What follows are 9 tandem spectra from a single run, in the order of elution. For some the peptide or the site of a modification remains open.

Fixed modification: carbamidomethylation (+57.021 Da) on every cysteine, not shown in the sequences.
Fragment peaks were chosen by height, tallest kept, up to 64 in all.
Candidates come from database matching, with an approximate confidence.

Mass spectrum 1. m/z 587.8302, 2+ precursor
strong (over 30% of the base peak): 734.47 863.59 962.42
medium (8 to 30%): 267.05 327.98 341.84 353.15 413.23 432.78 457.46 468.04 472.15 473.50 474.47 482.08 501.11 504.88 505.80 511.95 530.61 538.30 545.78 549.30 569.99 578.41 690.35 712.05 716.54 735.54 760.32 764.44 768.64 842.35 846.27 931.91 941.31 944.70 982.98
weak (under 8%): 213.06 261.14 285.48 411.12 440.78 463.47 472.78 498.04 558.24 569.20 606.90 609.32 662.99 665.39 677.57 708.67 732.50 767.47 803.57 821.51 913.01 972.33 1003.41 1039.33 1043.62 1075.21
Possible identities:
- VLVEGVNMVSK 98%
Mods: none; Share of listed intensity explained: 43%; Bond coverage: 7 of 10; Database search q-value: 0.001; From protein: Large ribosomal subunit protein uL24 (rplX, A0A136WCQ4); Species: Anaerotignum neopropionicum; Measured neutral mass: 1173.646 Da; Order not shown by the fragments: N7-M8, V9-K11
Assignments: 578.41 y5; 677.57 y6; 734.47 y7; 863.59 y8; 962.42 y9; 482.08 y9^2+; 538.30 y10^2+; 213.06 b2; 842.35 b8; 716.54 y7-H2O; 413.23 a4; 735.54 y7 isotope

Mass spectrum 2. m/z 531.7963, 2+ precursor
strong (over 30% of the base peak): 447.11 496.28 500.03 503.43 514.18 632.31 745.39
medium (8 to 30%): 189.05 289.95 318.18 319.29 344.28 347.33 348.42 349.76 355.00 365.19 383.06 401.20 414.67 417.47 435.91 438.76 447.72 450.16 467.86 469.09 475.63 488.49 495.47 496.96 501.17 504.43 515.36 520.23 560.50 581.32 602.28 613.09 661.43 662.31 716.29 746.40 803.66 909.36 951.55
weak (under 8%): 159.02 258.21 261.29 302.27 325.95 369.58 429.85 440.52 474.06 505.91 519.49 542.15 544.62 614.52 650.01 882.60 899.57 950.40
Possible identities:
- LGM(ox)IEGVSIK 95%
Mods: oxidation on M3; Share of listed intensity explained: 33%; Bond coverage: 7 of 9; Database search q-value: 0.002; Measured neutral mass: 1061.578 Da; Order not shown by the fragments: G6-V7, I9-K10
Assignments: 347.33 y3; 503.43 y5; 632.31 y6; 745.39 y7; 447.11 y8^2+; 475.63 y9^2+; 318.18 b3; 560.50 b5; 716.29 b7; 803.66 b8; 614.52 y6-H2O; 899.57 b9-NH3; 746.40 y7 isotope

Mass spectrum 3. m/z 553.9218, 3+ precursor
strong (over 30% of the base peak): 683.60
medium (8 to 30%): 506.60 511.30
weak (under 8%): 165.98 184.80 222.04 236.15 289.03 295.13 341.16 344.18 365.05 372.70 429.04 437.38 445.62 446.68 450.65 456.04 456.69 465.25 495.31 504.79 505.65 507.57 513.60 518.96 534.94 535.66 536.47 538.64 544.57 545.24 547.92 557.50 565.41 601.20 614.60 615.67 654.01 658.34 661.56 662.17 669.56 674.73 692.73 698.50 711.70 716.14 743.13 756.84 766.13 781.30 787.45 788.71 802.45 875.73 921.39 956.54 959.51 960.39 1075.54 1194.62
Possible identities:
- (pyro)-QQDRFEADRVHFE 98%
Mods: cyclisation to pyroglutamate on the N-terminus; Share of listed intensity explained: 52%; Bond coverage: 6 of 12; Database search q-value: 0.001; Measured neutral mass: 1658.744 Da; Order not shown by the fragments: Q1-R4, A7-D8, R9-H11
Assignments: 295.13 y2; 344.18 y5^2+; 511.30 b4; 658.34 b5; 787.45 b6; 683.60 b11^2+; 756.84 b12^2+

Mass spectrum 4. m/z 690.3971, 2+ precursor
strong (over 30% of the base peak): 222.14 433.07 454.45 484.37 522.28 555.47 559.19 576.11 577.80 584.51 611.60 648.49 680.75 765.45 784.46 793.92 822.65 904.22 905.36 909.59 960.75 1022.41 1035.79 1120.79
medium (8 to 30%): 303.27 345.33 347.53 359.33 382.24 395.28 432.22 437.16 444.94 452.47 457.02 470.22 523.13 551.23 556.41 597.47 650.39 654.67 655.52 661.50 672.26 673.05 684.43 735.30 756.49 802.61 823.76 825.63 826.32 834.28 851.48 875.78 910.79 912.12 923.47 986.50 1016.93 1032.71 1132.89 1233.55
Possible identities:
- TGAQISGPIPLPTK 99%
Mods: none; Share of listed intensity explained: 31%; Bond coverage: 8 of 13; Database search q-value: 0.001; From protein: Small ribosomal subunit protein uS10 (rpsJ, A0A136WCR7); Species: Anaerotignum neopropionicum; Measured neutral mass: 1378.780 Da; Order not shown by the fragments: T1-G2, P8-I9, P10-L11, P12-K14
Assignments: 345.33 y3; 555.47 y5; 765.45 y7; 822.65 y8; 909.59 y9; 1022.41 y10; 576.11 y11^2+; 611.60 y12^2+; 825.63 b9; 1035.79 b11; 597.47 b7-H2O; 1132.89 b12 or y11-H2O; 823.76 y8 isotope; 910.79 y9 isotope

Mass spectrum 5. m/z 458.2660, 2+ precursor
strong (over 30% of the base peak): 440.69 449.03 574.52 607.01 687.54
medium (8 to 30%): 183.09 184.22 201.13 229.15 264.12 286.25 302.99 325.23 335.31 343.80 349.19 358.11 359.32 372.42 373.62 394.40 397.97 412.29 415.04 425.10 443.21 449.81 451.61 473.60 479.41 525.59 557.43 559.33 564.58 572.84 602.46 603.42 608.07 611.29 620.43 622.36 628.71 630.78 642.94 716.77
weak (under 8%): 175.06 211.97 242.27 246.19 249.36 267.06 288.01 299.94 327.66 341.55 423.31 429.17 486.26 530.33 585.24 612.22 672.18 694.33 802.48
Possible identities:
- LDITNALR 80%
- ISIDQALR 15%
The evidence is split between these peptides.
Measured neutral mass: 914.517 Da
Assignments, assuming the first: 175.06 y1; 574.52 y5; 687.54 y6; 802.48 y7; 229.15 b2; 443.21 b4; 557.43 b5; 201.13 a2; 449.03 parent-H2O^2+

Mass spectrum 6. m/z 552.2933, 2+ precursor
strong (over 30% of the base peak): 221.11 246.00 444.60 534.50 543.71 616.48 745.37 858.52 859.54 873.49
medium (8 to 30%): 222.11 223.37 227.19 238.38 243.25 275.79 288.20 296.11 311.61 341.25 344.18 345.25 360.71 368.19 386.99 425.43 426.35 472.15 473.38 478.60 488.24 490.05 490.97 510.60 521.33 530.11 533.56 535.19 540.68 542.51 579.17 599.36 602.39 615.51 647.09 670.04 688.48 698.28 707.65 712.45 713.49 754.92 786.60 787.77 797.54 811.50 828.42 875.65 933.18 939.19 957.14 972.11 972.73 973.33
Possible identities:
- MNIEQVIEK 95%
Mods: none; Share of listed intensity explained: 38%; Bond coverage: 5 of 8; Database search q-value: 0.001; From protein: Uncharacterized protein (FXB42_10500, A0A5D0WKQ8); Species: Acetobacterium wieringae; Measured neutral mass: 1102.572 Da; Order not shown by the fragments: Q5-I7, E8-K9
Assignments: 616.48 y5; 745.37 y6; 858.52 y7; 972.73 y8; 246.00 b2; 828.42 b7; 341.25 b3-H2O; 698.28 b6-NH3; 811.50 b7-NH3; 488.24 b4 or y4; 599.36 y5-NH3 or b5-NH3; 543.71 parent-H2O^2+; 859.54 y7 isotope

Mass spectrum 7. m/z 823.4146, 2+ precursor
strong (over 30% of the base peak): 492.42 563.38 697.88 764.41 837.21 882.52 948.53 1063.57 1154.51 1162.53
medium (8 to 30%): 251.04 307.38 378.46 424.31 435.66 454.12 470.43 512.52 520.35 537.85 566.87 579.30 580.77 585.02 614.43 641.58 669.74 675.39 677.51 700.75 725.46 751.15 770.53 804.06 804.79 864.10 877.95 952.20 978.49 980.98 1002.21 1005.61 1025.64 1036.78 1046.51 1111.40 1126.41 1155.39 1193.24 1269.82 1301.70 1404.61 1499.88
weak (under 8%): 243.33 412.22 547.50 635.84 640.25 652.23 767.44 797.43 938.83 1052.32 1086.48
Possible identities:
- LAGELVDALSNAGGACK 99%
Mods: only the fixed ones; Share of listed intensity explained: 46%; Bond coverage: 11 of 16; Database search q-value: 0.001; From protein: Small ribosomal subunit protein uS7 (rpsG, A0A136WDP5); Species: Anaerotignum neopropionicum; Measured neutral mass: 1644.815 Da; Order not shown by the fragments: L1-G3, E4-L5, A8-L9
Assignments: 307.38 y2; 378.46 y3; 492.42 y5; 563.38 y6; 677.51 y7; 764.41 y8; 948.53 y10; 1063.57 y11; 1162.53 y12; 1404.61 y14; 882.52 b9; 1154.51 b12; 1499.88 b16; 1046.51 y11-NH3; 1155.39 b12 isotope

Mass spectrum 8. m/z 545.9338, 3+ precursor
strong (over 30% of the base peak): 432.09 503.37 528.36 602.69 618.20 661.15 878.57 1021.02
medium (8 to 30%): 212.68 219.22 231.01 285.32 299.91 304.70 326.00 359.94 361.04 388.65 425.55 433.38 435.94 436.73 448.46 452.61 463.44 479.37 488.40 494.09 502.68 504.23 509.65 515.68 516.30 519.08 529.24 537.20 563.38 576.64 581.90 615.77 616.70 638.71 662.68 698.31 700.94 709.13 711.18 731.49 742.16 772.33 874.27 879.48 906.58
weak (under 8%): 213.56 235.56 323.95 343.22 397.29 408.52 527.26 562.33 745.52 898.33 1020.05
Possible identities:
- AFEDVVTEELANNGK 95%
Mods: none; Share of listed intensity explained: 26%; Bond coverage: 6 of 14; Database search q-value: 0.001; From protein: DNA-binding protein HU (hup, A0A136WHS5); Species: Anaerotignum neopropionicum; Measured neutral mass: 1634.780 Da; Order not shown by the fragments: A1-F2, E3-V5, E8-L10, N12-K15
Assignments: 432.09 y4; 503.37 y5; 874.27 y8; 488.40 y9^2+; 219.22 b2; 562.33 b5; 661.15 b6; 602.69 b11^2+; 504.23 y5 isotope

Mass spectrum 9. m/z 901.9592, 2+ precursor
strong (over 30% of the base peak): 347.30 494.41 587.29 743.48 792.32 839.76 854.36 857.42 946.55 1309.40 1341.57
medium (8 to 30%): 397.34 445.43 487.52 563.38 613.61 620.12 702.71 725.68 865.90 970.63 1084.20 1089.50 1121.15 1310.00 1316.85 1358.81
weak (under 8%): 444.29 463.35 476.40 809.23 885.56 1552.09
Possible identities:
- FGECPELINPAIDLSK 90%
Mods: only the fixed ones; Share of listed intensity explained: 56%; Bond coverage: 6 of 15; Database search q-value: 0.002; Measured neutral mass: 1801.904 Da; Order not shown by the fragments: F1-C4, P5-L7, P10-I12, L14-K16
Assignments: 347.30 y3; 743.48 y7; 857.42 y8; 970.63 y9; 1309.40 y12; 494.41 b4; 946.55 b8; 1341.57 b12; 444.29 y4-H2O; 445.43 y4-NH3; 476.40 b4-H2O; 1552.09 b14-H2O; 563.38 a5

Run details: Species in the dataset: Acetobacterium wieringae and Anaerotignum neopropionicum DSM 3847. The study asks how a synthetic co-culture of the carboxydotrophic acetogen Acetobacterium wieringae strain JM and the propionigenic Anaerotignum neopropionicum converts carbon monoxide into propionate. Co-cultures grown on CO with acetate were sampled for proteomics at the acetogenic phase (day 4) and at later propionigenic phases (days 11 and 15); gel lanes were cut into slices and measured separately. Cell pellets lysed in SDS buffer with sonication; 60 µg protein run shortly on SDS-PAGE, lane cut into four slices, reduced, alkylated, in-gel trypsin digested, C18 cleanup; nanoLC C18 reversed phase, LTQ-Orbitrap XL positive mode, data-dependent CID MS/MS, label-free quantitation. Experimental condition: strain: Acetobacterium wieringae strain JM + Anaerotignum neopropionicum DSM 3847; material: cell pellet; treatment: carbon monoxide with 20 mM acetate; medium: basal medium with 1 mM formate, 0.1 g/L yeast extract, 20 mM acetate, CO/N2/CO2 (50:30:20) headspace; time: day 15; extract: SDS lysate, in-gel trypsin digest; fraction: gel slice 4. Proteolytic enzyme: trypsin. MS2 fragmentation method: CID. Low-resolution MS/MS; allow 0.5 m/z on fragment masses.